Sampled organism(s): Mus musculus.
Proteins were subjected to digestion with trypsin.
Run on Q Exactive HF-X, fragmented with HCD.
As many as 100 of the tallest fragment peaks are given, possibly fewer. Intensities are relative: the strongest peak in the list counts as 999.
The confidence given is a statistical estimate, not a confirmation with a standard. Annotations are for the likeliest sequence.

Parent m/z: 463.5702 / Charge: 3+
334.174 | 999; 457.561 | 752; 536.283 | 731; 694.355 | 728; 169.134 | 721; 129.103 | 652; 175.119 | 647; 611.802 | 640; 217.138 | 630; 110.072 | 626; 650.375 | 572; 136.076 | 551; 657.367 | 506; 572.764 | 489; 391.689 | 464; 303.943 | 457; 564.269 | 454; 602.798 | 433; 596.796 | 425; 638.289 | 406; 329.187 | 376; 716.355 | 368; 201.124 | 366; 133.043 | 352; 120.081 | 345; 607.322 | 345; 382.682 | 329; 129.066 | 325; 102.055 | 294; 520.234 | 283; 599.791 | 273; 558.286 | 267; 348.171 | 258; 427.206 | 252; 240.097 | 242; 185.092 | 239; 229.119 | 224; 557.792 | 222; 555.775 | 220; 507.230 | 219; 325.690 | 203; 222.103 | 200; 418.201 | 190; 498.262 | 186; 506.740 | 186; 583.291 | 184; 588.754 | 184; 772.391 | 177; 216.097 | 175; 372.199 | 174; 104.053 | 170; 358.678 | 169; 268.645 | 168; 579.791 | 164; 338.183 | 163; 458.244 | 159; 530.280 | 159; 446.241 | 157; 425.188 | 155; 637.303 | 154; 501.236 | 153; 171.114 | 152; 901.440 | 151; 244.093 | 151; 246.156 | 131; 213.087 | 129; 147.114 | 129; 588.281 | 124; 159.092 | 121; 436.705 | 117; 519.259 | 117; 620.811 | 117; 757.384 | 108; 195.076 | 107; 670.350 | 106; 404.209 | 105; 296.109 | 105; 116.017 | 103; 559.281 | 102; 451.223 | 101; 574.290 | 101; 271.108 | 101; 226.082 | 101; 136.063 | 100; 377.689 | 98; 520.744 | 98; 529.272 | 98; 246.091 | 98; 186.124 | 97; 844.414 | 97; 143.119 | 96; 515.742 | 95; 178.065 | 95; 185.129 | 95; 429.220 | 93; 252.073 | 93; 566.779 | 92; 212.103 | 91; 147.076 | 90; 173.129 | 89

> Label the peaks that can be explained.
y1 (175.119) | y4 (536.283) | y4++ (268.645) | y5 (607.322) | y6 (694.355) | b3 (372.199) | b4 (558.286) | b5++ (348.171) | b6++ (391.689) | b7++ (427.206) | y4-NH3 (519.259) | y9-H2O++ (564.269) | b6-H2O++ (382.682) | b7-H2O++ (418.201) | a4 (530.280) | parent-H2O+++ (457.561) | imm H (110.072) | imm Y (136.076) | imm W (159.092)

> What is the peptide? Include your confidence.
- RSQWHSAPYTR (0.90)